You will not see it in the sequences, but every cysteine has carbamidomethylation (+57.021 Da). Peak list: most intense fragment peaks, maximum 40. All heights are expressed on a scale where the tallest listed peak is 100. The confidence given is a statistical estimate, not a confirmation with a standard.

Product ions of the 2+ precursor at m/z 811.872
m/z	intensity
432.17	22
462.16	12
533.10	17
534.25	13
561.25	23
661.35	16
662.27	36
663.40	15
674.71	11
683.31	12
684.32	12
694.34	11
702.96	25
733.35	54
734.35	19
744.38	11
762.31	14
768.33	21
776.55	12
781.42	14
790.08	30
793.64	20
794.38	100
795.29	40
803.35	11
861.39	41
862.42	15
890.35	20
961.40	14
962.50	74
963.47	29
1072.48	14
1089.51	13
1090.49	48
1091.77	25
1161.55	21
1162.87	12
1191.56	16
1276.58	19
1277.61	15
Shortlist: {"FAQDAQTQATEADAR": "99%"}
Theoretical neutral mass: 1621.7332 Da; Matched intensity: 62%; Bonds covered: 10 of 14; Source protein: Adventurous-gliding motility protein Z (aglZ, Q1D823); Protein positions: 1156-1170; Specificity: one end was not made by the enzyme; Order not shown by the fragments: F1-A2, A12-R15
Peak identities:
| m/z | ion |
|---|---|
| 432.17 | y4+ |
| 561.25 | y5+ |
| 662.27 | y6+ |
| 733.35 | y7+ |
| 861.39 | y8+ |
| 962.50 | y9+ |
| 1090.49 | y10+ |
| 1161.55 | y11+ |
| 1276.58 | y12+ |
| 702.96 | y13++ |
| 462.16 | b4+ |
| 533.10 | b5+ |
| 661.35 | b6+ |
| 762.31 | b7+ |
| 890.35 | b8+ |
| 961.40 | b9+ |
| 1191.56 | b11+ |
| 1072.48 | y10-H2O+ |
| 744.38 | b7-H2O+ |
| 663.40 | y6+ 13C |
| 734.35 | y7+ 13C |
| 862.42 | y8+ 13C |
| 963.47 | y9+ 13C |
| 1277.61 | y12+ 13C |

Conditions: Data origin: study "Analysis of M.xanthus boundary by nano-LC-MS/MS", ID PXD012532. Sampled organism(s): Myxococcus xanthus DK 1622. Conditions of this sample: strain: DK1622; material: colony cells from interaction zone; medium: CTT agar (1.5%); pairing: wild type with wild type (non-boundary); genotype: wild type. The peptides result from digestion with trypsin. Run on LTQ Orbitrap Velos, fragmented with CID. Fragment masses are of low resolution, good to about 0.5 m/z.